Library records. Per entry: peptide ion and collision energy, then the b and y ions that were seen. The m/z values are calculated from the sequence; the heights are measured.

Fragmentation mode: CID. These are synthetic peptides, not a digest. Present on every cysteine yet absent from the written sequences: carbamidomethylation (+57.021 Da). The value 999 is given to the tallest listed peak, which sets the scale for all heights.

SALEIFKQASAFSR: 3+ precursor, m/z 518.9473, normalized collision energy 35
159.0764/70 b2
175.1190/20 y1
205.1133/10 y3^2
240.6319/30 y4^2
262.1510/110 y2
272.1605/150 b3
284.1479/80 y5^2
319.6665/50 y6^2
383.6957/160 y7^2
395.2289/50 b7^2
401.2031/290 b4
409.2194/939 y3
447.7432/230 y8^2
459.2582/410 b8^2
480.2565/919 y4
494.7767/999 b9^2
538.2928/420 b10^2
567.2885/909 y5
573.8113/280 b11^2
577.8195/719 y10^2
638.3256/310 y6
642.3408/909 y11^2
647.3455/130 b12^2
661.3555/190 b6
690.8615/250 b13^2
698.8828/669 y12^2
734.4014/30 y13^2
766.3842/160 y7
789.4505/140 b7
917.5091/120 b8
988.5462/80 b9
1075.5782/10 b10

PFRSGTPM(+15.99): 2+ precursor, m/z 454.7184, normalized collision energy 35
166.0532/125 y1
245.1284/42 b2
263.1060/874 y2
372.1954/166 b7^2
401.2296/125 b3
545.2831/42 b5
646.3307/999 b6
664.3083/83 y6
811.3767/42 y7

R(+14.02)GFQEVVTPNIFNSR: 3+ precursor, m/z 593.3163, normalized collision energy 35
262.1510/20 y2
316.6612/20 b5^2
366.1954/160 b6^2
375.2139/10 b3
376.1939/50 y3
415.7296/500 b7^2
424.2247/909 y7^2
466.2534/999 b8^2
474.7485/360 y8^2
503.2725/20 b4
514.7798/20 b9^2
523.2623/170 y4
524.2827/150 y9^2
571.8013/60 b10^2
573.8170/20 y10^2
628.3433/150 b11^2
632.3151/160 b5
636.3464/40 y5
701.8775/80 b12^2
731.3835/260 b6
750.3893/60 y6
758.8990/60 b13^2
802.4150/20 b14^2
830.4519/270 b7
847.4421/629 y7
931.4996/300 b8
948.4897/260 y8
1047.5582/80 y9

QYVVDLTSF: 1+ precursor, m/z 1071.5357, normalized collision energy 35
354.1660/26 y3
391.1976/197 b3
467.2500/26 y4
490.2660/197 b4
582.2770/92 y5
605.2930/302 b5
681.3454/250 y6
718.3770/802 b6
780.4138/131 y7
819.4247/999 b7
906.4567/789 b8

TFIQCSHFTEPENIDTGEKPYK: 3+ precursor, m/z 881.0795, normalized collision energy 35
249.1234/20 b2
310.1761/20 y2
362.2074/40 b3
407.2289/220 y3
411.7214/110 y7^2
469.2349/50 y8^2
490.2660/30 b4
525.7769/40 y9^2
535.3239/190 y4
561.7555/10 b9^2
582.7984/140 y10^2
626.2768/60 b10^2
647.3197/20 y11^2
650.2966/30 b5
664.3665/40 y5
674.8032/40 b11^2
695.8461/999 y12^2
721.3879/190 y6
737.3287/30 b6
739.3245/60 b12^2
760.3674/120 y13^2
796.3459/160 b13^2
810.8912/90 y14^2
822.4356/470 y7
852.8879/320 b14^2
874.3876/20 b7
884.4254/20 y15^2
910.4014/30 b15^2
937.4625/779 y8
952.9549/110 y16^2
960.9253/30 b16^2
989.4360/30 b17^2
996.4709/260 y17^2
1021.4560/120 b8
1050.5466/200 y9
1053.9573/110 b18^2
1076.4862/529 y18^2
1118.0048/30 b19^2
1122.5037/210 b9
1140.5155/350 y19^2
1164.5895/190 y10
1166.5311/50 b20^2
1197.0575/629 y20^2
1248.0629/40 b21^2
1251.5463/909 b10
1293.6321/50 y11
1390.6849/220 y12
1477.6416/80 b12
1519.7275/20 y13
1591.6846/30 b13
1620.7751/10 y14
1704.7687/40 b14
1819.7955/30 b15

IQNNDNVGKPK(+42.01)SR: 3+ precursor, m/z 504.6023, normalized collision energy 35
242.1499/130 b2
265.1583/10 y4^2
356.1928/10 b3
357.7165/30 y6^2
407.2507/10 y7^2
432.2565/10 y3
464.2722/70 y8^2
521.7856/30 y9^2
529.3093/110 y4
578.8071/60 y10^2
585.2627/10 b5
635.8286/999 y11^2
699.8578/120 y12^2
714.4257/20 y6

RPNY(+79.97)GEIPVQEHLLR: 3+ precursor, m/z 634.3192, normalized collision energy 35
201.1472/40 y3^2
254.1611/50 b2
269.6766/30 y4^2
288.2030/40 y2
334.1979/20 y5^2
334.6312/20 b5^2
368.2041/10 b3
398.2272/40 y6^2
399.1525/30 b6^2
401.2871/70 y3
447.7614/50 y7^2
455.6946/40 b7^2
496.2878/999 y8^2
504.2209/40 b8^2
538.3460/100 y4
552.8298/170 y9^2
553.7551/70 b9^2
611.2338/90 b4
617.3511/300 y10^2
617.7844/250 b10^2
645.8619/20 y11^2
667.3886/150 y5
668.2552/70 b5
682.3057/20 b11^2
750.8352/40 b12^2
767.3767/30 y12^2
795.4471/220 y6
797.2978/120 b6
807.3773/60 b13^2
824.3981/90 y13^2
863.9193/90 b14^2
872.9246/30 y14^2
894.5156/140 y7
910.3818/250 b7
991.5684/270 y8
1007.4346/40 b8
1104.6523/10 y9
1106.5031/20 b9

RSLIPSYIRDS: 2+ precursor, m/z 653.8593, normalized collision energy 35
357.2245/28 b3
419.2087/14 y7^2
470.3085/180 b4
543.8246/264 b9^2
567.3613/42 b5
601.3380/999 b10^2
817.4567/97 b7
837.4101/180 y7
930.5407/83 b8
950.4942/42 y8
1063.5782/55 y9
1150.6102/97 y10